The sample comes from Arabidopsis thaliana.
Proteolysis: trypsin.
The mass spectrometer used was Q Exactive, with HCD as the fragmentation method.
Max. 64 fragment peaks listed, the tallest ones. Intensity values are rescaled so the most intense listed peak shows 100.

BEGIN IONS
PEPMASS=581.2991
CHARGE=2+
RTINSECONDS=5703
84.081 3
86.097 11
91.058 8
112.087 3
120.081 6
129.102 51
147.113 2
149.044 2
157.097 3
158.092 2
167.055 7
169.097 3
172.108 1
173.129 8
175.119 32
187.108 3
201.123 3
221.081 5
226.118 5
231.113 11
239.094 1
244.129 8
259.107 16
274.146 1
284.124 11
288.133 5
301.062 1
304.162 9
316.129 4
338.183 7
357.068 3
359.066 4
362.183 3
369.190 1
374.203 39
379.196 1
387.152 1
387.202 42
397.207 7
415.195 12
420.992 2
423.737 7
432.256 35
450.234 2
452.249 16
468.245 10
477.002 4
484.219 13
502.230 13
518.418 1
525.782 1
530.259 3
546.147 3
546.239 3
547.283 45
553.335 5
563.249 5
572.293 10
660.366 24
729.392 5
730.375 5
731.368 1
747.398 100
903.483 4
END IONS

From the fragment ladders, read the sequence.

Converting the precursor at m/z 581.2991 (2+) to neutral mass gives 1160.584 Da.

Reading the y ions from the C-terminus, with water plus a proton (19.018) as the start:
y1 175.119: +156.101 = R
y2 304.162: +129.043 = E
y3 432.256: +128.094 = K
y4 547.283: +115.027 = D
y5 660.366: +113.083 = L/I
y6 747.398: +87.032 = S
y? 903.483: +156.085 = tentatively R, or G + V, order unknown
Whole peptide (MH+) minus the last y ion: 258.11 = an unassigned stretch

We read the b series from the N-terminus, starting from a proton (1.007):
b2 259.107: +258.100 = tentatively E + E
b3 316.129: +57.022 = G
b4 415.195: +99.066 = V
b5 502.230: +87.035 = S

That gives (258.100 Da)GVSLDKER; these steps do not settle the rest. L is written for L/I.

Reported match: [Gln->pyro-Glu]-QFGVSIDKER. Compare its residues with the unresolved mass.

Gap 258.100 -> [Gln->pyro-Glu]-QF (258.100)
Total: 1160.583 Da calculated, 1160.584 Da from the precursor.

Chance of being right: 99%
Fragment matches: 84.081 (K-17 immonium) | 86.097 (L/I immonium) | 112.087 (R-17 immonium) | 120.081 (F immonium) | 129.102 (internal GV-28) | 157.097 (internal GV) | 158.092 (y1-17) | 169.097 (internal VS-18) | 173.129 (internal SI-28) | 175.119 (y1) | 187.108 (internal VS) | 201.123 (internal SI) | 231.113 (a2) | 244.129 (internal DK) | 259.107 (b2) | 288.133 (a3) | 304.162 (y2) | 316.129 (b3) | 374.203 (y6^2+) | 387.202 (a4) | 415.195 (b4) | 423.737 (y7^2+) | 432.256 (y3) | 452.249 (y8^2+) | 484.219 (b5-18) | 502.230 (b5) | 525.782 (y9^2+) | 530.259 (y4-17) | 547.283 (y4) | 572.293 (p-18^2+) | 660.366 (y5) | 729.392 (y6-18) | 730.375 (y6-17) | 747.398 (y6) | 903.483 (y8)